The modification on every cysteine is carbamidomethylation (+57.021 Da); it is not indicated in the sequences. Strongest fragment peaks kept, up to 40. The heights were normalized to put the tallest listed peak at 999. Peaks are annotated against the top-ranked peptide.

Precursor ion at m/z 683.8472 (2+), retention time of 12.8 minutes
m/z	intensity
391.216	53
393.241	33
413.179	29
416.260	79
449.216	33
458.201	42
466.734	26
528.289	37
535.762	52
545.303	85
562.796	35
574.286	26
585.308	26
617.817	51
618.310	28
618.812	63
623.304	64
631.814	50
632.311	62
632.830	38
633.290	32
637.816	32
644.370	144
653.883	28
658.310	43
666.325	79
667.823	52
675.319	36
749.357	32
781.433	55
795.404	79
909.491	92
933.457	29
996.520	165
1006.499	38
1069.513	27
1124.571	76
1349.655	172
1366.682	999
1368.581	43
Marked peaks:
- 416.260: y3
- 545.303: y4
- 644.370: y5
- 781.433: y6
- 391.216: y6++
- 909.491: y8
- 996.520: y9
- 1124.571: y10
- 562.796: y10++
- 458.201: b4
- 617.817: y11-H2O++
- 618.310: y11-NH3++
- 675.319: parent-NH3++
- 1366.682: parent
Best hit: NQQSGAHVELQR
P(correct): 0.99
PTMs: none
Molecular formula: C55H91N21O20
Calculated monoisotopic mass: 1365.6749 Da
Precursor mass error: +3.6 ppm
Protein: Far upstream element (FUSE) binding protein 3 (Fubp3, Q3TIX6)
Location: 381-392
Taxon: Mus musculus
Order taken from the database: N1-Q2, G5-A6, L10-R12

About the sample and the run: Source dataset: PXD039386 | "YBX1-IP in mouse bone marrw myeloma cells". Organism: Mus musculus. Sample conditions: material: bone marrow myeloma cells; treatment: immunoprecipitation with anti-YBX1 antibody; extract: YBX1 immunoprecipitate, in-gel trypsin digest. Cleaved with trypsin. These are CID spectra acquired on Q Exactive HF.